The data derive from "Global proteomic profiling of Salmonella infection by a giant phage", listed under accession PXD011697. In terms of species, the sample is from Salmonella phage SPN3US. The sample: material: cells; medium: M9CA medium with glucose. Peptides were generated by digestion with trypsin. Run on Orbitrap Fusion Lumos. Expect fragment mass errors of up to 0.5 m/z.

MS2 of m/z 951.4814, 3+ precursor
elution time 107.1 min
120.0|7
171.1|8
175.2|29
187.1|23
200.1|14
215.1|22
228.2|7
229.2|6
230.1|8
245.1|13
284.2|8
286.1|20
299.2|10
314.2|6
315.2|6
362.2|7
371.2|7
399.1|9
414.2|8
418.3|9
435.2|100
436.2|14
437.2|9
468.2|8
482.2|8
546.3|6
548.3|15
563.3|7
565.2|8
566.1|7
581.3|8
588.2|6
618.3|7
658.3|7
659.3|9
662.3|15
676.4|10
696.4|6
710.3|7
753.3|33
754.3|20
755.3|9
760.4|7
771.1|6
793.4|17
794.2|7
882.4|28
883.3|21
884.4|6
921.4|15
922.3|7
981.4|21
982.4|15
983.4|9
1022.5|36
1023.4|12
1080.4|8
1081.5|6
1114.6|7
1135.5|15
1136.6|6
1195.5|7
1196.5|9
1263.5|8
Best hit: TLFSNLSDQDGGAIVAQLTQMNIPYR
Confidence: confident
Monoisotopic mass: 2851.4174 Da
Intensity explained: 48%
Bond coverage: 14 of 25
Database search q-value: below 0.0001
Neutral mass: 2851.422 Da
Residues whose order the peaks leave open: T1-L2, S4-N5, S7-I14, V15-A16, P24-Y25
Peak identities: 175.2 is y1; 435.2 is y3; 548.3 is y4; 662.3 is y5; 793.4 is y6; 921.4 is y7; 1022.5 is y8; 1135.5 is y9; 1263.5 is y10; 215.1 is b2; 362.2 is b3; 563.3 is b5; 676.4 is b6; 710.3 is b14^2; 546.3 is b5-NH3; 658.3 is b6-H2O; 659.3 is b6-NH3; 187.1 is a2; 120.0 is Imm-F; 436.2 is y3 iso1; 794.2 is y6 iso1; 922.3 is y7 iso1; 1023.4 is y8 iso1